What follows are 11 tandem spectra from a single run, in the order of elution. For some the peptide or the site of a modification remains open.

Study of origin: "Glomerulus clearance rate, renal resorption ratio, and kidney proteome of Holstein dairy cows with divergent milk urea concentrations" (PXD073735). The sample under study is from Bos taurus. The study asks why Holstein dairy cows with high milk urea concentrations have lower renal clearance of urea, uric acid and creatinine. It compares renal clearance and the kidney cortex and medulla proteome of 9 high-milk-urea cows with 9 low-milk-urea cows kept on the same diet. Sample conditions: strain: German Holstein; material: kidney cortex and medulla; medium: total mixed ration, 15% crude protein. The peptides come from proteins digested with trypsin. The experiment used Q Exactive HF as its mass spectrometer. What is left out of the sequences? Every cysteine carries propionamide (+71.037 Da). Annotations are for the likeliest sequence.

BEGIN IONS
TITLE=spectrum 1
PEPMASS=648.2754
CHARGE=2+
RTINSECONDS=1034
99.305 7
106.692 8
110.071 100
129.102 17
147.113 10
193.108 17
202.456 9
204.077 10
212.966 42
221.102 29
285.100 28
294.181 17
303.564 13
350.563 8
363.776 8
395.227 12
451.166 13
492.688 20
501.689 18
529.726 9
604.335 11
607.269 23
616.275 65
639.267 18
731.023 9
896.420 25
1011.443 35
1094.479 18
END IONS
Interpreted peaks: 147.11 is y1, 294.18 is y2, 395.23 is y3, 896.42 is y8, 1011.44 is y9, 285.10 is b2, 451.17 is b8²⁺, 501.69 is b9²⁺, 129.10 is y1-H2O, 1094.48 is y10-CH4SO, 221.10 is b2-CH4SO, 492.69 is b9-H2O²⁺, 616.28 is prec-CH4SO²⁺, 639.27 is prec-H2O²⁺, 110.07 is imm. H
Rank 1: HM(ox)N(deam)GYGSHTFK
Certainty: fairly high
Alternative assignments: nothing close

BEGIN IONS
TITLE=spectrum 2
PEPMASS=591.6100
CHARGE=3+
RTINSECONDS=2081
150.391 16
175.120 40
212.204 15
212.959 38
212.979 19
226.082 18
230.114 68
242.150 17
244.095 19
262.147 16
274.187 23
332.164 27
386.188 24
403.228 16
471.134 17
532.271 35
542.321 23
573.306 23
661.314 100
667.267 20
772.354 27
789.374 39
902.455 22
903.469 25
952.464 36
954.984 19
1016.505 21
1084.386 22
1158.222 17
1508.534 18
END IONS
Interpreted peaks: 175.12 is y1, 274.19 is y2, 403.23 is y3, 532.27 is y4, 661.31 is y5, 789.37 is y6, 902.46 is y7, 1016.51 is y8, 244.10 is b2, 772.35 is y6-NH3, 386.19 is y6-H2O²⁺, 226.08 is b2-H2O, 667.27 is b6-H2O, 242.15 is int LQ
Rank 1: ENTPNEANLQEEEVR isolated at M+1
Certainty: high
Alternative assignments: nothing close

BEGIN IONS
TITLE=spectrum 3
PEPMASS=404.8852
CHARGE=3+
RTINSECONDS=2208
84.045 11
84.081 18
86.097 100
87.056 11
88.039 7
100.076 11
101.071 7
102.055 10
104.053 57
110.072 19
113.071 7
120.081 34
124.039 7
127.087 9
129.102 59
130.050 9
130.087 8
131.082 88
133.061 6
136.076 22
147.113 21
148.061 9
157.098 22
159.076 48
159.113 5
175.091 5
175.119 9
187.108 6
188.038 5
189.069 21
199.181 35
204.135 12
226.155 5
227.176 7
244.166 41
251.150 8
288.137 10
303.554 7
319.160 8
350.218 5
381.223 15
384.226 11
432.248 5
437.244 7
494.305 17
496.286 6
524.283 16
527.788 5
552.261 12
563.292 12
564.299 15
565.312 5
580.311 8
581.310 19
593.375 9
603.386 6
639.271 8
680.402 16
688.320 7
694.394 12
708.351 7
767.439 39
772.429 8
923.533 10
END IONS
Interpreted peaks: 147.11 is y1, 244.17 is y2, 381.22 is y3, 494.31 is y4, 593.38 is y5, 680.40 is y6, 767.44 is y7, 384.23 is y7²⁺, 923.53 is y9, 527.79 is y10²⁺, 159.08 is b2, 129.10 is y1-H2O, 130.09 is y1-NH3, 226.16 is y2-H2O, 131.08 is a2, 157.10 is int GV, 159.11 is int VS-CO, 187.11 is int VS, 189.07 is int MG, 251.15 is int IH, 288.14 is int MGV, 350.22 is int VIH, 84.08 is imm. K-NH3, 86.10 is imm. L/I, 104.05 is imm. M, 110.07 is imm. H
Rank 1: SAMGVSSVIHPK
Certainty: high
Alternative assignments: nothing close

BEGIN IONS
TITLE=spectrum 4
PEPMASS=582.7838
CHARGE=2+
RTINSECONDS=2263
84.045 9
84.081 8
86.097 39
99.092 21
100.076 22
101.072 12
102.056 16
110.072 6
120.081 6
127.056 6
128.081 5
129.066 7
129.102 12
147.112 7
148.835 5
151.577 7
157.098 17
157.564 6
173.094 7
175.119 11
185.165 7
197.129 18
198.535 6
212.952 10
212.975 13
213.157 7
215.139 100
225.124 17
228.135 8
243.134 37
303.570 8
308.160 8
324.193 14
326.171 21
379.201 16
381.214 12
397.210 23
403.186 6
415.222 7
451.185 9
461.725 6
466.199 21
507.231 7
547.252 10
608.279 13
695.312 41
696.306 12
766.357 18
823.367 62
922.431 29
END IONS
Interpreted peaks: 175.12 is y1, 507.23 is y3, 608.28 is y4, 695.31 is y5, 823.37 is y7, 922.43 is y8, 461.73 is y8²⁺, 243.13 is b2, 403.19 is y7-H2O²⁺, 225.12 is b2-H2O, 324.19 is b3-H2O, 381.21 is b4-H2O, 102.06 is a1, 215.14 is a2, 101.07 is int GA-CO, 129.07 is int GA, 129.10 is int VG-CO, 157.10 is int VG, 228.14 is int VGA, 84.05 is imm. E-H2O, 86.10 is imm. L/I
Rank 1: EIVGASTNW(diox)R
Certainty: fairly high
Alternative assignments: nothing close

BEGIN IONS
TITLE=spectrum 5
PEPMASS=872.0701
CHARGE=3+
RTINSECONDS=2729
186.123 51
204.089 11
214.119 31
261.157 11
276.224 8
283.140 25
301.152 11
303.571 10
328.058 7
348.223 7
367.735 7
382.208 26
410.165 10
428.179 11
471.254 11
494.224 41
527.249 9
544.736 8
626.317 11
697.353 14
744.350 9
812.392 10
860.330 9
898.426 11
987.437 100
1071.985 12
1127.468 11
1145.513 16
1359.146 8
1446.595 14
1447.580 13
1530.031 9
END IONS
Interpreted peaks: 261.16 is y2, 987.44 is y9, 494.22 is y9²⁺, 544.74 is y10²⁺, 1145.51 is y11, 1446.60 is y14, 1071.99 is y22²⁺, 214.12 is b2, 301.15 is b3, 471.25 is b5, 898.43 is b10, 283.14 is b3-H2O, 382.21 is b4-H2O, 186.12 is a2, 428.18 is int PGSAD, 527.25 is int PGSADV
Rank 1: NVSVAPGSADVVAN(deam)GEGTPGDEQAENK isolated at M+1
Certainty: fairly high
Alternative assignments: nothing close

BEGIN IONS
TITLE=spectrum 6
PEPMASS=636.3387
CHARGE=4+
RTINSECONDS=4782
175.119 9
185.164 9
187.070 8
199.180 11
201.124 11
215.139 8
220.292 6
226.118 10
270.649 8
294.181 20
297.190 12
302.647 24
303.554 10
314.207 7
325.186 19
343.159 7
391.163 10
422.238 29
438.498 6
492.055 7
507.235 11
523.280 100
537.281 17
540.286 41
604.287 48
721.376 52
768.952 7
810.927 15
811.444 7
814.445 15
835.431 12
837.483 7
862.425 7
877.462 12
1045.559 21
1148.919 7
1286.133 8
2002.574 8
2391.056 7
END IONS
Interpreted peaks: 175.12 is y1, 507.24 is y4, 604.29 is y5, 302.65 is y5²⁺, 814.45 is b7, 422.24 is b11³⁺, 810.93 is b14²⁺, 540.29 is y5-CH4SO, 270.65 is y5-CH4SO²⁺, 325.19 is int NLP
Rank 1: VMDKLNLPKPQQIDFAVPANM(ox)R isolated at M+1
Certainty: fairly high
Alternative assignments: nothing close

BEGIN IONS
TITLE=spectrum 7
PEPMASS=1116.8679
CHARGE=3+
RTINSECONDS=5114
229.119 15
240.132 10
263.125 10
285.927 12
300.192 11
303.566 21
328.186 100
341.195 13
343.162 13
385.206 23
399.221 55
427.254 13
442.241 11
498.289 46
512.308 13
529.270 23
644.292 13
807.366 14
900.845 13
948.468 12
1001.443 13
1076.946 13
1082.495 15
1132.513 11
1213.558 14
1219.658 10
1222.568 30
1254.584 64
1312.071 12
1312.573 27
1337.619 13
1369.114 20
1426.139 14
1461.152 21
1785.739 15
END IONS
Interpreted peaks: 341.20 is y3, 442.24 is y4, 529.27 is y5, 644.29 is y6, 807.37 is y7, 1082.50 is y9, 1785.74 is y14, 1132.51 is y18²⁺, 1254.58 is y20²⁺, 1312.07 is y21²⁺, 1369.11 is y22²⁺, 1461.15 is y24²⁺, 328.19 is b3, 427.25 is b4, 498.29 is b5, 1222.57 is y20-CH4SO²⁺, 300.19 is a3, 229.12 is int DI, 343.16 is int IND, 399.22 is int DIVA, 1312.57 is y21²⁺ iso1
Rank 1: VDIVAINDPFIDLHYMVYM(ox)FQYDSTHGK isolated at M+1
Certainty: low
Alternative assignments: VDIVAINDPFIDLHYM(ox)VYMFQYDSTHGK isolated at M+1 (low)
These differ only in where the modification sits.

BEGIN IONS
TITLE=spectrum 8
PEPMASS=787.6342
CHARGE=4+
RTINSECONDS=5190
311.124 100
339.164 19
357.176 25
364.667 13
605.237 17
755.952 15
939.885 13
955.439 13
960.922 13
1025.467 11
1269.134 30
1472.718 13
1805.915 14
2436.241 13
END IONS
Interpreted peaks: 311.12 is y2, 357.18 is b3, 1269.13 is b20²⁺, 339.16 is b3-H2O, 605.24 is int PCAFD
Rank 1: EINLWFKPEELIEYKPCAFDWIYE isolated at M+1
Certainty: low
Alternative assignments: nothing close

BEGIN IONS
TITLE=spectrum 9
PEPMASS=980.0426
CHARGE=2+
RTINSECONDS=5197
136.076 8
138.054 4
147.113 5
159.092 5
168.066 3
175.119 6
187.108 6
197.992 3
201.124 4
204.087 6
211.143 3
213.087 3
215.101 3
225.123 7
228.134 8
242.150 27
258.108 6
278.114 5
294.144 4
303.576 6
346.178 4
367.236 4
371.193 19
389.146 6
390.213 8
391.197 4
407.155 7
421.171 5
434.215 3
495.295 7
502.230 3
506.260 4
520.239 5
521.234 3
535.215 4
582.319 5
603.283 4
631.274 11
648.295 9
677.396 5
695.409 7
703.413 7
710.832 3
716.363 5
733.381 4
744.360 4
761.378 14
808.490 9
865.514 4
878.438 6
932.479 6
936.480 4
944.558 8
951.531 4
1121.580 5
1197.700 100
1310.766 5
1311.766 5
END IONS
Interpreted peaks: 147.11 is y1, 390.21 is y3, 703.41 is y6, 944.56 is y8, 1197.70 is y11, 1310.77 is y12, 242.15 is b2, 371.19 is b3, 648.30 is b5, 761.38 is b6, 225.12 is b2-NH3, 631.27 is b5-NH3, 744.36 is b6-NH3, 201.12 is int SI, 211.14 is int IP, 228.13 is int NI, 258.11 is int QE, 278.11 is int YN, 367.24 is int IPGV, 389.15 is int EYN-H2O, 391.20 is int YNI, 407.16 is int EYN, 421.17 is int QEY, 495.30 is int PGVIQ, 520.24 is int EYNI, 535.22 is int QEYN, 136.08 is imm. Y, 159.09 is imm. W, 1311.77 is y12 iso1
Rank 1: LQEYNIPGVIQSIIGWK isolated at M+1
Certainty: high
Alternative assignments: nothing close

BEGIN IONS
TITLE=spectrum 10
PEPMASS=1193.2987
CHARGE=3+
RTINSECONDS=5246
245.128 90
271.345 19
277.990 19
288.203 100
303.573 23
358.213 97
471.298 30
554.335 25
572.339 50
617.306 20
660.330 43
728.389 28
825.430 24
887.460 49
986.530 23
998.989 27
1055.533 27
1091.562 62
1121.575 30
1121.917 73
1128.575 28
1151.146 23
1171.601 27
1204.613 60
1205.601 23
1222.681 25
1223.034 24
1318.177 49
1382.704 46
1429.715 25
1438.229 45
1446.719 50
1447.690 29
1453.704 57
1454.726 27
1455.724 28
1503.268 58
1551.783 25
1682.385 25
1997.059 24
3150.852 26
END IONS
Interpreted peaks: 288.20 is y2, 660.33 is y6, 887.46 is y8, 986.53 is y9, 1453.70 is y13, 998.99 is y19²⁺, 1055.53 is y20²⁺, 1204.61 is y23²⁺, 1318.18 is y25²⁺, 1382.70 is y26²⁺, 1446.72 is y27²⁺, 1503.27 is y28²⁺, 1121.58 is y31³⁺, 572.34 is b5, 1205.60 is y11-NH3, 1438.23 is y27-NH3²⁺, 554.34 is b5-H2O, 245.13 is int PF, 358.21 is int PFI, 728.39 is int PFIIQE, 1121.92 is y31³⁺ iso1
Rank 1: LTPFIIQENLNLALNSASAIGCHVVNIGAEDLR isolated at M+1
Certainty: fairly high
Alternative assignments: nothing close

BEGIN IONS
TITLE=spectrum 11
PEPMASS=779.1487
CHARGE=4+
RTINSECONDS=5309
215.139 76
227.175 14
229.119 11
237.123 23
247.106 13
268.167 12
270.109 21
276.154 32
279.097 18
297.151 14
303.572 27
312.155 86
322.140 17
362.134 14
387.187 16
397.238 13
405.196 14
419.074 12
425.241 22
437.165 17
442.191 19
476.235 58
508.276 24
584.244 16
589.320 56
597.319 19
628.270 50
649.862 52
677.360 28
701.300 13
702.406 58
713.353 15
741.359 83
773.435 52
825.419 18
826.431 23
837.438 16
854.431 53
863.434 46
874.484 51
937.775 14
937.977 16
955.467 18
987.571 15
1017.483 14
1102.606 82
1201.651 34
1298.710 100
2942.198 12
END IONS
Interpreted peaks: 276.15 is y2, 405.20 is y3, 476.24 is y4, 589.32 is y5, 702.41 is y6, 773.44 is y7, 874.48 is y8, 987.57 is y9, 1102.61 is y10, 1201.65 is y11, 1298.71 is y12, 649.86 is y12²⁺, 215.14 is b2, 387.19 is y3-H2O, 227.18 is int LL, 229.12 is int DL, 268.17 is int IPG, 270.11 is int PGD, 279.10 is int YD, 312.16 is int PVD, 322.14 is int TYG, 425.24 is int PVDL, 437.17 is int DTYG, 442.19 is int PGDTA, 597.32 is int PVDLTA, 628.27 is int PGDTAW
Rank 1: TIPGDTAWLLYDTYGFPVDLTALIAEEK isolated at M+1
Certainty: fairly high
Alternative assignments: nothing close